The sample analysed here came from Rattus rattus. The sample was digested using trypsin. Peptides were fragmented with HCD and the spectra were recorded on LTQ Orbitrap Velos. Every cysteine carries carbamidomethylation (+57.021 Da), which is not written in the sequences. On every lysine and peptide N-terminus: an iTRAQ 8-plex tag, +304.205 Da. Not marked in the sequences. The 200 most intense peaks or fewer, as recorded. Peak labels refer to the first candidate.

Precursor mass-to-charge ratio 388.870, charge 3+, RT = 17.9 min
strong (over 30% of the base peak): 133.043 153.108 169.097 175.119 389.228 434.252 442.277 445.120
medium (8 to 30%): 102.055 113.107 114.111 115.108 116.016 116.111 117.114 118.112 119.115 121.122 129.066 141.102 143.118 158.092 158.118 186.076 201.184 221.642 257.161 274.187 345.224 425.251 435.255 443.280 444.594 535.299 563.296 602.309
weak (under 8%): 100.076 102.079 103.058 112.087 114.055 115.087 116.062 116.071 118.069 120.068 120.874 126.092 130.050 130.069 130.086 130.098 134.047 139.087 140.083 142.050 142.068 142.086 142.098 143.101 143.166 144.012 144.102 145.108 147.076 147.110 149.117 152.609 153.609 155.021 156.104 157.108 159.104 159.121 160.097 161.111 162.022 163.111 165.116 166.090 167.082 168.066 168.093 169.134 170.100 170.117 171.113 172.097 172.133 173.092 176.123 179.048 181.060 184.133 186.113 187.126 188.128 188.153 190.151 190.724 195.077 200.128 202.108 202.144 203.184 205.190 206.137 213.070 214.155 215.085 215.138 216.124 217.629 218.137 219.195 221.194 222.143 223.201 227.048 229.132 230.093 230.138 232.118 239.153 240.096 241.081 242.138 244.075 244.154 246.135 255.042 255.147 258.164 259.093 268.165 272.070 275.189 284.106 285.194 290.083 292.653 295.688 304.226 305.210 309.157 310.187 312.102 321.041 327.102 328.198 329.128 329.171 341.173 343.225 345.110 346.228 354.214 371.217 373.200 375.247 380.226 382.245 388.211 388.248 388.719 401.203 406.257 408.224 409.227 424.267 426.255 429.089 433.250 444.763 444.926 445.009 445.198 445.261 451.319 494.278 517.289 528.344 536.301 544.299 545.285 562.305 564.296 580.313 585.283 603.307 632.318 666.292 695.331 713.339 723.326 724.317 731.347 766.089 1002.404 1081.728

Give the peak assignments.
175.12 y1 | 274.19 y2 | 345.22 y3 | 442.28 y4 | 221.64 y4(2+) | 602.31 y5 | 731.35 y6 | 434.25 b1 | 563.30 b2 | 723.33 b3 | 157.11 y1-H2O | 158.09 y1-NH3 | 257.16 y2-NH3 | 328.20 y3-NH3 | 424.27 y4-H2O | 425.25 y4-NH3 | 585.28 y5-NH3 | 713.34 y6-H2O | 545.29 b2-H2O | 406.26 a1 | 535.30 a2 | 695.33 a3 | 141.10 PA-CO internal | 143.12 AV-CO internal | 169.10 PA internal | 171.11 AV internal | 268.17 PAV internal | 272.07 EC-H2O internal | 290.08 EC internal | 329.13 CPA internal | 102.06 imm E | 112.09 imm R-NH3 | 133.04 imm C(cam) | 305.21 intact tag | 113.11 tag reporter | 114.11 tag reporter | 115.11 tag reporter | 116.11 tag reporter | 117.11 tag reporter | 118.11 tag reporter | 119.12 tag reporter | 121.12 tag reporter | 103.06 imm E+i | 134.05 imm C(cam)+i | 170.10 PA internal+i | 176.12 y1+i | 222.14 y4(2+)+i | 258.16 y2-NH3+i | 275.19 y2+i | 346.23 y3+i | 426.26 y4-NH3+i | 435.26 b1+i | 443.28 y4+i | 536.30 a2+i | 564.30 b2+i | 603.31 y5+i | 724.32 b3+i

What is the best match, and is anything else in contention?
EECPAVR 99%

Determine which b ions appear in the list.
b1, b2 and b3.

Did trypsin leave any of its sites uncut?
Zero.

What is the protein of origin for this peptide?
Protein disulfide-isomerase (P4hb, P04785, Rattus norvegicus), residues 312 to 318.

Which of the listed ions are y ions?
y1, y2, y3, y4, y5 and y6.